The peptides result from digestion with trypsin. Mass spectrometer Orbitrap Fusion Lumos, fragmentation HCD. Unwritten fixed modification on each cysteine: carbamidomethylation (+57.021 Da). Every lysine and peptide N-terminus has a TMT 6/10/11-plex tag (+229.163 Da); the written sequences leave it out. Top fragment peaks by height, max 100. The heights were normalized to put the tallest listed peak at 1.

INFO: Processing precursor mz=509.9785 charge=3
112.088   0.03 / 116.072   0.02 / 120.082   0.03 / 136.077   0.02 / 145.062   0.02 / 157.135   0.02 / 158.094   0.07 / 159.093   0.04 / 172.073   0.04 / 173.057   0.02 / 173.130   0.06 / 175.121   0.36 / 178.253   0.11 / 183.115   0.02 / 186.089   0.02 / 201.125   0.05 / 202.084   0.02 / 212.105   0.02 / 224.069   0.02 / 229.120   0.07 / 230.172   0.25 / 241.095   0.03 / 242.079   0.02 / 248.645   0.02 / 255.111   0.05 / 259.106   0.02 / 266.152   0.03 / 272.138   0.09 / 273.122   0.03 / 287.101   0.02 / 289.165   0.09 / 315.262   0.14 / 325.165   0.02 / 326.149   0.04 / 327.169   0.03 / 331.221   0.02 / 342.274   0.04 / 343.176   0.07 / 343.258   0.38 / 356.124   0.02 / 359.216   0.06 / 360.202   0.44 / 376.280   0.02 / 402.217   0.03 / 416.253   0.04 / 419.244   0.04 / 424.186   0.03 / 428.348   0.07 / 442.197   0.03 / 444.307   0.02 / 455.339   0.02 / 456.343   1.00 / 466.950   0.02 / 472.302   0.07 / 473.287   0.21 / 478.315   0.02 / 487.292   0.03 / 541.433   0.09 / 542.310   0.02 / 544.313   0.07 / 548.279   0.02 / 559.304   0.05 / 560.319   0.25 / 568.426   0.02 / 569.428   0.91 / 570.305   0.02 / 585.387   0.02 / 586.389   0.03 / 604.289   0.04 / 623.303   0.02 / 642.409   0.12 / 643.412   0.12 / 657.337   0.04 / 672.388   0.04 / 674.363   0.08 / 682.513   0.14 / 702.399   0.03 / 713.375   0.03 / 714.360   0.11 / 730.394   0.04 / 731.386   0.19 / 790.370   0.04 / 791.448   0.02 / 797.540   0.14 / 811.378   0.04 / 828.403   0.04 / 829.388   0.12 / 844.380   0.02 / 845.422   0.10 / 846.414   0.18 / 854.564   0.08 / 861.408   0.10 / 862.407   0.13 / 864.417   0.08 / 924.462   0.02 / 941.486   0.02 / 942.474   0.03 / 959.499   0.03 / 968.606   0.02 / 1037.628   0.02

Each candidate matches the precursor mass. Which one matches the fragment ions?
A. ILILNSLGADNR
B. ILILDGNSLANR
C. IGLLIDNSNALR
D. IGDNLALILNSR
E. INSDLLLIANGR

Pick B, ILILDGNSLANR. Series b and y, matched ions: 8 for A, 16 for B, 7 for C, 2 for D and 2 for E.

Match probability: 0.99
Peak labels: 112.088 [imm. R-NH3]; 145.062 [internal DG-CO]; 158.094 [y1-NH3+]; 172.073 [internal GN]; 173.057 [internal DG]; 173.130 [internal SL-CO]; 175.121 [y1+]; 183.115 [internal SL-H2O]; 186.089 [internal AN]; 201.125 [internal SL]; 202.084 [internal NS]; 229.120 [internal LD]; 230.172 [intact tag]; 241.095 [internal GNS-H2O]; 259.106 [internal GNS]; 272.138 [y2-NH3+]; 287.101 [internal DGN]; 289.165 [y2+]; 315.262 [a1+]; 343.176 [y3-NH3+]; 343.258 [b1+]; 360.202 [y3+]; 428.348 [a2+]; 456.343 [b2+]; 473.287 [y4+]; 541.433 [a3+]; 542.310 [y5-H2O+]; 560.319 [y5+]; 569.428 [b3+]; 657.337 [y6-NH3+]; 674.363 [y6+]; 682.513 [b4+]; 713.375 [y7-H2O+]; 714.360 [y7-NH3+]; 731.386 [y7+]; 797.540 [b5+]; 828.403 [y8-H2O+]; 829.388 [y8-NH3+]; 846.414 [y8+]; 854.564 [b6+]; 941.486 [y9-H2O+]; 942.474 [y9-NH3+]; 959.499 [y9+]; 968.606 [b7+]; 1037.628 [b8-H2O+]
Likely co-fragmented peptide: ELLGM(ox)LGM(ox)PFR (3+, m/z 508.95): 419.244 [y3+]; 472.302 [b2+]; 585.387 [b3+]; 623.303 [y5+]; 642.409 [b4+]